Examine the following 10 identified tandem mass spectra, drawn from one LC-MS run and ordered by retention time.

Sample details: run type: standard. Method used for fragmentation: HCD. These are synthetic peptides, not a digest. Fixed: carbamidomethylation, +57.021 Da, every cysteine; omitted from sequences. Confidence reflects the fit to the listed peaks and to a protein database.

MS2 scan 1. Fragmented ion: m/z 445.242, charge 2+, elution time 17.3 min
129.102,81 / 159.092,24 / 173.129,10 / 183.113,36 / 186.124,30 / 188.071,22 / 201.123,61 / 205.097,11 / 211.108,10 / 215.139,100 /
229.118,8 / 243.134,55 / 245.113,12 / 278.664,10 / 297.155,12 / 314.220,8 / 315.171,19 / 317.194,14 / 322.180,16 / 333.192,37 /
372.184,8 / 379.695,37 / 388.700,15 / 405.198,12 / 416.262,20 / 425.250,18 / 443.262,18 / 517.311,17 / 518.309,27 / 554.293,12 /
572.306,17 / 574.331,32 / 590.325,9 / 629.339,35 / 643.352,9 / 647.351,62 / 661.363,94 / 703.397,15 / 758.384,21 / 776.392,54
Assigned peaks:
W immonium 159.09
internal GK 186.12
y1+ 205.10
a2+ 215.14
b2+ 243.13
internal GKK 314.22
y5-H2O++ 315.17
y2+ 333.19
y6-H2O++ 379.70
y6++ 388.70
internal EGKK 443.26
y4+ 518.31
y5-H2O+ 629.34
y5+ 647.35
y6-H2O+ 758.38
y6+ 776.39
Best match: LEEGKKW (0.99)

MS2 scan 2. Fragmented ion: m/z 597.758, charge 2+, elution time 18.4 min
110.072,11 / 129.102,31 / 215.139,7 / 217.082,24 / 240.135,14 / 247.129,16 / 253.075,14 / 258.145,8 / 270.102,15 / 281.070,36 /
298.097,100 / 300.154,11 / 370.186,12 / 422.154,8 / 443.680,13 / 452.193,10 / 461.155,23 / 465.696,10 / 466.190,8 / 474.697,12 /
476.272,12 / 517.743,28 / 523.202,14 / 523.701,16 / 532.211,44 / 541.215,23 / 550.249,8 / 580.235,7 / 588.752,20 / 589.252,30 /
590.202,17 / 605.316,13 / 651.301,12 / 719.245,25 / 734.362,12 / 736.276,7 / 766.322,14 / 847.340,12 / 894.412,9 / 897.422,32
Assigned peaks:
H immonium 110.07
internal TD 217.08
internal EK-H2O 240.14
y2+ 247.13
internal EK 258.15
a2+ 270.10
b2+ 298.10
internal YEE 422.15
b7-H2O++ 465.70
b7++ 474.70
y4+ 476.27
y8++ 517.74
b8-H2O++ 523.20
b8-NH3++ 523.70
b8++ 532.21
internal YEEK 550.25
p-H2O++ 588.75
b4+ 590.20
y5+ 605.32
b5+ 719.25
y6+ 734.36
b6+ 847.34
y7+ 897.42
Best match: CHYEEKTDL (0.99)

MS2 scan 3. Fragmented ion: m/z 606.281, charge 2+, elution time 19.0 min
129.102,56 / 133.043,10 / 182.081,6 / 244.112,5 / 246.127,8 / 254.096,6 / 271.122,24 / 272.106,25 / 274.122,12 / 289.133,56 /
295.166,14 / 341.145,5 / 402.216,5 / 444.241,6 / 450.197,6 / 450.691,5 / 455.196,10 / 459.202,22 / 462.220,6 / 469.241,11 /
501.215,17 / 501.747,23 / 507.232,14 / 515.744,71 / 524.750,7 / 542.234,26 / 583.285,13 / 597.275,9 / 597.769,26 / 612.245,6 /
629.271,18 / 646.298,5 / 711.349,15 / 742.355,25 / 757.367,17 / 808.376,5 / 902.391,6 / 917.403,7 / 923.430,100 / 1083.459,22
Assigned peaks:
C(cam) immonium 133.04
y1+ 182.08
internal CL-CO 246.13
b2-H2O+ 271.12
b2-NH3+ 272.11
internal CL 274.12
b2+ 289.13
y2+ 295.17
internal PDQ 341.15
internal KCL 402.22
b7-H2O++ 450.20
b7-NH3++ 450.69
y3+ 455.20
b7++ 459.20
y7++ 462.22
internal PDQK 469.24
b4+ 501.22
b8-NH3++ 507.23
b8++ 515.74
y8++ 542.23
y4+ 583.29
p-H2O++ 597.28
p-NH3++ 597.77
b5-NH3+ 612.25
b5+ 629.27
y5+ 711.35
internal PDQKCL 742.36
b6+ 757.37
b7+ 917.40
y7+ 923.43
y8+ 1083.46
Best match: KCPDQKCLY (0.99)

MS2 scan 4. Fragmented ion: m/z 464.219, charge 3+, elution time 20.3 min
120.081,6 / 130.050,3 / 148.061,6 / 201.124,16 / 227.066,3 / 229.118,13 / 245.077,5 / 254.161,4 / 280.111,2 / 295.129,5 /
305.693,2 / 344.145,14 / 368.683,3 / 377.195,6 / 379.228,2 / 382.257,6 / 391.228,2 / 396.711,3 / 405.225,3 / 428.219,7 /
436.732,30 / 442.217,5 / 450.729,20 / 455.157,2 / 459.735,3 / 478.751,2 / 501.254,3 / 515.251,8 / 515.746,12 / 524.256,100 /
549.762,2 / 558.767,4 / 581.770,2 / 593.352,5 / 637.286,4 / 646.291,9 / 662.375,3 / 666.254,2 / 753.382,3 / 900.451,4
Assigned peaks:
F immonium 120.08
y1-H2O+ 130.05
y1+ 148.06
a2+ 201.12
internal ED-H2O 227.07
b2+ 229.12
internal ED 245.08
internal PR 254.16
y2+ 295.13
b3+ 344.15
internal PRK 382.26
y3+ 455.16
y8-H2O++ 515.25
y8-NH3++ 515.75
y8++ 524.26
y9++ 581.77
internal PRKPN 593.35
y10-H2O++ 637.29
y10++ 646.29
y5+ 666.25
internal PRKPNC 753.38
Best match: VEDPRKPNCFE (0.99)

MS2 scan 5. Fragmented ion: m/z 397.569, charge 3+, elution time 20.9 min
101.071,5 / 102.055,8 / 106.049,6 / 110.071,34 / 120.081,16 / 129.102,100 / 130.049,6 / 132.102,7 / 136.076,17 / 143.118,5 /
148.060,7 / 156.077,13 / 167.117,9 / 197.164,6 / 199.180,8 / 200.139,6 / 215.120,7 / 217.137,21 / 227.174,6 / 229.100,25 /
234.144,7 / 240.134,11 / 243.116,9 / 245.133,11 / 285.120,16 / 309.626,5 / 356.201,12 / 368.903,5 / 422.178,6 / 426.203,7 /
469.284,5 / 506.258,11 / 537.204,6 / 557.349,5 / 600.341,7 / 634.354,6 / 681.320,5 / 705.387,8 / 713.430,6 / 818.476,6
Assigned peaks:
Q immonium 101.07
y1+ 106.05
y2+ 234.14
b2-NH3+ 243.12
b3-NH3+ 356.20
b4-NH3+ 469.28
y5+ 506.26
b5+ 557.35
y6+ 634.35
y7+ 705.39
y8+ 818.48
Best match: KMLLAKGSQKS (0.99)

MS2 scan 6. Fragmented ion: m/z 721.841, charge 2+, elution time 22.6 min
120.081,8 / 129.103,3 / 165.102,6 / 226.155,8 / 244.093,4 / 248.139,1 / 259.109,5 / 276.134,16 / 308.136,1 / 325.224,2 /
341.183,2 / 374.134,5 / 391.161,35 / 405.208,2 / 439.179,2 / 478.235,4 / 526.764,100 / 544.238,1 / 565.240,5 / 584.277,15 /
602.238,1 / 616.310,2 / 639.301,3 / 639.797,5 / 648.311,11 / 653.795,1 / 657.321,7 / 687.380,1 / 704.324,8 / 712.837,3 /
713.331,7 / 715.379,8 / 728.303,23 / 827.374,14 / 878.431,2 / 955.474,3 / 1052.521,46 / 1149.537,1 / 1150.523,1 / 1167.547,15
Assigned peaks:
F immonium 120.08
internal PK 226.16
internal QD 244.09
a2+ 248.14
b2-NH3+ 259.11
b2+ 276.13
internal PKV 325.22
internal DPK 341.18
b3-NH3+ 374.13
b3+ 391.16
y3+ 405.21
y7++ 478.24
y8++ 526.76
y4+ 565.24
y9++ 584.28
b5+ 616.31
b10-NH3++ 639.80
b10++ 648.31
a6+ 687.38
p-H2O++ 712.84
p-NH3++ 713.33
b6+ 715.38
y5+ 728.30
y6+ 827.37
y7+ 955.47
y8+ 1052.52
y9-H2O+ 1149.54
y9-NH3+ 1150.52
y9+ 1167.55
Best match: FQDPKVYCTRE (0.99)

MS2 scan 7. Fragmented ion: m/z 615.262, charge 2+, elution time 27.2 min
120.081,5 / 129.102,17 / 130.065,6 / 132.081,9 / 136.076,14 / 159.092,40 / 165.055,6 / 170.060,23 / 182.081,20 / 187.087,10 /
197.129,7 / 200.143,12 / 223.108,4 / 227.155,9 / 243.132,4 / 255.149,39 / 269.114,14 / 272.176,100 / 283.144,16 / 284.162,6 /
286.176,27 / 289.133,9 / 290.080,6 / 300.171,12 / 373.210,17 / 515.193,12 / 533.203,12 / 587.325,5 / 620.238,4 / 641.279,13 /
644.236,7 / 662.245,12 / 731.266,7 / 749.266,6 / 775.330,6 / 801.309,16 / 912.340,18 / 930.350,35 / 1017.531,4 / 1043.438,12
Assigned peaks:
Y immonium 136.08
W immonium 159.09
y1+ 182.08
internal IE 243.13
y2+ 269.11
a2+ 272.18
internal CK 289.13
internal EC 290.08
b2+ 300.17
internal ECKD 533.20
y5+ 641.28
y6+ 801.31
y7-H2O+ 912.34
y7+ 930.35
y8+ 1043.44
Best match: WIECKDESY (0.99)

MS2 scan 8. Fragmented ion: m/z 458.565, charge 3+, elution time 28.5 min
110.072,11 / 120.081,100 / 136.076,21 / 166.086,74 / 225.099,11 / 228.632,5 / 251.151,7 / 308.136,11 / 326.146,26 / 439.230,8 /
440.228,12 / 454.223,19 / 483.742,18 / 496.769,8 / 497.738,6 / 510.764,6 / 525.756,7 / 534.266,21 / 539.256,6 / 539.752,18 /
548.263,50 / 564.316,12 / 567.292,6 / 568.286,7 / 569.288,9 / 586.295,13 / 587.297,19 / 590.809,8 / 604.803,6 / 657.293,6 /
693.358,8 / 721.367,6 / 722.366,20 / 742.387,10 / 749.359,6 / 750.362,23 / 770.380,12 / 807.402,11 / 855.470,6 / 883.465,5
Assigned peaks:
H immonium 110.07
F immonium 120.08
y1+ 166.09
internal SH 225.10
internal HL 251.15
b3-H2O+ 308.14
b3+ 326.15
b4+ 439.23
b8++ 483.74
b9-H2O++ 539.26
b9-NH3++ 539.75
b9++ 548.26
y4+ 564.32
b5+ 567.29
b10++ 604.80
y5+ 693.36
y6+ 807.40
Best match: TSHLQNERELF (0.99)

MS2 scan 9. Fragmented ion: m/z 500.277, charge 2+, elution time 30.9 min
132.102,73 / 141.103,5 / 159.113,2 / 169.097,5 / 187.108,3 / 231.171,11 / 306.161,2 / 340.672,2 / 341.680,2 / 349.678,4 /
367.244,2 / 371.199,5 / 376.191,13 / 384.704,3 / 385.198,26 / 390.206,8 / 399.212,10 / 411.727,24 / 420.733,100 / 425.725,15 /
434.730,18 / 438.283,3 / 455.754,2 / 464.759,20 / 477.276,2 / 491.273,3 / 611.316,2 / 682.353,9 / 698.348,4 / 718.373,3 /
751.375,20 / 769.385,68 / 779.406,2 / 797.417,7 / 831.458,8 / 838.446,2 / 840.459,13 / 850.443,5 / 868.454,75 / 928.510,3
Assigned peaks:
y1+ 132.10
a2+ 141.10
internal SV-CO 159.11
b2+ 169.10
internal SV 187.11
y2+ 231.17
b6++ 341.68
internal PLR 367.24
b7-H2O++ 376.19
b7++ 385.20
b8-H2O++ 425.73
b8++ 434.73
b4+ 438.28
y8-H2O++ 455.75
y8++ 464.76
p-H2O++ 491.27
internal PLRED 611.32
b6+ 682.35
internal PLREDS 698.35
y6+ 718.37
b7-H2O+ 751.38
b7+ 769.39
y7+ 831.46
a8+ 840.46
b8-H2O+ 850.44
b8+ 868.45
y8+ 928.51
Best match: APLREDSVL (0.99)

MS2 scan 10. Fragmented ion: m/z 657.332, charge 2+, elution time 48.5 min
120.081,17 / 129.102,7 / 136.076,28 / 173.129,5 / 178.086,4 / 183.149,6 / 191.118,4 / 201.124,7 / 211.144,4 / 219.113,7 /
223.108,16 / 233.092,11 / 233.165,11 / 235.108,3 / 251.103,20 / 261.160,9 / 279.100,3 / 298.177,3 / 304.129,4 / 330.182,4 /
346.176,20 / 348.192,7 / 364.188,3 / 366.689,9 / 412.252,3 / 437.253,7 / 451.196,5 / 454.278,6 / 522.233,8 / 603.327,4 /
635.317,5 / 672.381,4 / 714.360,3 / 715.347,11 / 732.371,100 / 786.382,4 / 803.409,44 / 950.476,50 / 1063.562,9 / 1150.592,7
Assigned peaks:
F immonium 120.08
Y immonium 136.08
internal SI-CO 173.13
internal PL-CO 183.15
internal FA-CO 191.12
internal SI 201.12
internal PL 211.14
internal FA 219.11
a2+ 223.11
b2-H2O+ 233.09
internal IF-CO 233.17
b2+ 251.10
internal IF 261.16
y2+ 279.10
internal PLS 298.18
internal SIF-H2O 330.18
b3-H2O+ 346.18
internal SIF 348.19
b3+ 364.19
y6++ 366.69
internal PLSR 454.28
y4+ 522.23
y5+ 635.32
y6-H2O+ 714.36
y6-NH3+ 715.35
y6+ 732.37
y7-NH3+ 786.38
y7+ 803.41
y8+ 950.48
y9+ 1063.56
y10+ 1150.59
Best match: YSIFAPLSRME (0.99)